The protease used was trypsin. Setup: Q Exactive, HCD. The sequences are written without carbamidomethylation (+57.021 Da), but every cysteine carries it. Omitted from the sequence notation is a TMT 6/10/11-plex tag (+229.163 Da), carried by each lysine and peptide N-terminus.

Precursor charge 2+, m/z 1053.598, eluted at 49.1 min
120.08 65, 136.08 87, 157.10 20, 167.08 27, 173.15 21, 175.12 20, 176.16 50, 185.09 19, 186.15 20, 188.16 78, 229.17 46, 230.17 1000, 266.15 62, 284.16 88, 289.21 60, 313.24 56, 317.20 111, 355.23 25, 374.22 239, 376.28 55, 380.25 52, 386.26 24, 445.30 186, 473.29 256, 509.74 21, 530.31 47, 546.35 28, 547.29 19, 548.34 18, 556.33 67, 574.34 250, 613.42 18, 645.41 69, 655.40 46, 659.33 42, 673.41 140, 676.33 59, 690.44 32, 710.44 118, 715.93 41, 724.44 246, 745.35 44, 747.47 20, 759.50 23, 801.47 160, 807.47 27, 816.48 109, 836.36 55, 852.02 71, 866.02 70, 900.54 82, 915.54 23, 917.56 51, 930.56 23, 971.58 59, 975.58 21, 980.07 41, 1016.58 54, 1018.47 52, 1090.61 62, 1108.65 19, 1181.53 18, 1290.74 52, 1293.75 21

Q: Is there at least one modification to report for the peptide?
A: Yes. What should be reported: oxidation to kynurenine on W8.

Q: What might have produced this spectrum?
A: SGVTVQVW[Trp->Kynurenin]KPSVVEE (prob. 90%)

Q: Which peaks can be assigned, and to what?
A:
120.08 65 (none), 136.08 87 (none), 157.10 20 (internal GV), 167.08 27 (internal PS-H2O), 173.15 21 (none), 175.12 20 (none), 176.16 50 (none), 185.09 19 (internal PS), 186.15 20 (none), 188.16 78 (none), 229.17 46 (none), 230.17 1000 (tag ion), 266.15 62 (internal PSV-H2O), 284.16 88 (internal PSV), 289.21 60 (a1), 313.24 56 (none), 317.20 111 (b1), 355.23 25 (none), 374.22 239 (b2), 376.28 55 (none), 380.25 52 (none), 386.26 24 (none), 445.30 186 (a3), 473.29 256 (b3), 509.74 21 (none), 530.31 47 (none), 546.35 28 (a4), 547.29 19 (none), 548.34 18 (internal W[Trp->Kynurenin]K), 556.33 67 (b4-H2O), 574.34 250 (b4), 613.42 18 (none), 645.41 69 (a5), 655.40 46 (b5-H2O), 659.33 42 (y6), 673.41 140 (b5), 676.33 59 (none), 690.44 32 (none), 710.44 118 (none), 715.93 41 (b9-NH3^2+), 724.44 246 (b9^2+), 745.35 44 (none), 747.47 20 (none), 759.50 23 (none), 801.47 160 (b6), 807.47 27 (b11-H2O^2+), 816.48 109 (b11^2+), 836.36 55 (none), 852.02 71 (none), 866.02 70 (b12^2+), 900.54 82 (b7), 915.54 23 (b13^2+), 917.56 51 (none), 930.56 23 (none), 971.58 59 (none), 975.58 21 (none), 980.07 41 (b14^2+), 1016.58 54 (y7), 1018.47 52 (none), 1090.61 62 (b8), 1108.65 19 (none), 1181.53 18 (none), 1290.74 52 (none), 1293.75 21 (none)

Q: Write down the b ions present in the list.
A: b1, b2, b3, b4, b5, b6, b7, b8, b9, b11, b12, b13 and b14.

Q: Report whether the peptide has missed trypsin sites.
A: No missed sites.

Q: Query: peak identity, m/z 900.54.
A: The ion observed at m/z 900.54 is b7. It represents the first 7 residues (SGVTVQV), charge 1+.